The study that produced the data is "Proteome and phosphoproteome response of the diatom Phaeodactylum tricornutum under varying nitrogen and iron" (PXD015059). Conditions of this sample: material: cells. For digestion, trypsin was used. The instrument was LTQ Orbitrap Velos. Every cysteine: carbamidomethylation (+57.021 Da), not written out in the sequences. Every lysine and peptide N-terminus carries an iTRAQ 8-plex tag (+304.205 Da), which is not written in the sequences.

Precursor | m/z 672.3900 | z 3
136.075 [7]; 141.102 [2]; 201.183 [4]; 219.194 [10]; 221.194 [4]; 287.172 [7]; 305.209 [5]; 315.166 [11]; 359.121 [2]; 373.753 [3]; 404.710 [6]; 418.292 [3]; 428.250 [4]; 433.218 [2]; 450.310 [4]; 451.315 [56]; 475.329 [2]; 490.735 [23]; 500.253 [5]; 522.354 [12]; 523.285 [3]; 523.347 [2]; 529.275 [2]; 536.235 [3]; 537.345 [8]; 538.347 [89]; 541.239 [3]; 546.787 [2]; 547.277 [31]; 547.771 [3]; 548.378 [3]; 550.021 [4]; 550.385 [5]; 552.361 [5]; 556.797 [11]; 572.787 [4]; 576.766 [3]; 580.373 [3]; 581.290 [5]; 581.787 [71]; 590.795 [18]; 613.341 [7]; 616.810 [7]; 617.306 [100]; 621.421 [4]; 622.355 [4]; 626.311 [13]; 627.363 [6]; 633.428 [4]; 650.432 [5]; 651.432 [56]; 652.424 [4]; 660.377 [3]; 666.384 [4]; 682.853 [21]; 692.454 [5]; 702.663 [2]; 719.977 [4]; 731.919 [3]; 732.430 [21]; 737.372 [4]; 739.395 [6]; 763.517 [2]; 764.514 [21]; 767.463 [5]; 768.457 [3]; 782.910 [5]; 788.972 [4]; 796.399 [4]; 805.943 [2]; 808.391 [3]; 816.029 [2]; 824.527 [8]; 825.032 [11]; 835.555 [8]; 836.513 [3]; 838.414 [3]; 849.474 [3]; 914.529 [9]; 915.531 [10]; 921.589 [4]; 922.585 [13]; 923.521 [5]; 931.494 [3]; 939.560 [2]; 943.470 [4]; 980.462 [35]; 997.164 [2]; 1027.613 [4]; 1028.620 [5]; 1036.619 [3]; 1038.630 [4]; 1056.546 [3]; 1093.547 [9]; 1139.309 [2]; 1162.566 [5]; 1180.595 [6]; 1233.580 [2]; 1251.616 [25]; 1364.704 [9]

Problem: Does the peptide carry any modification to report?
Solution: Yes. Modification list: oxidation on M2.

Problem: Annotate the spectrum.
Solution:
* 451.32 = y1 +K
* 538.35 = y2 +S
* 651.43 = y3 +L
* 764.51 = y4 +L
* 835.56 = y5 +A
* 922.59 = y6 +S
* 523.29 = b2 +AM[Oxidation]
* 622.36 = b3 +V
* 737.37 = b4 +D
* 980.46 = b7 +AGD
* 1093.55 = b8 +L
* 1180.60 = b9 +S
* 1251.62 = b10 +A
* 1364.70 = b11 +L
* 633.43 = y3-H2O
* 373.75 = y4-H2O++
* 1162.57 = b9-H2O
* 666.38 = parent-H2O+++
* 359.12 = internal-DAGD
* 305.21 = whole tag

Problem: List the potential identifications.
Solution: AM[Oxidation]VDAGDLSALLSK
Chance of being right: 90%
Alternative assignments: none in contention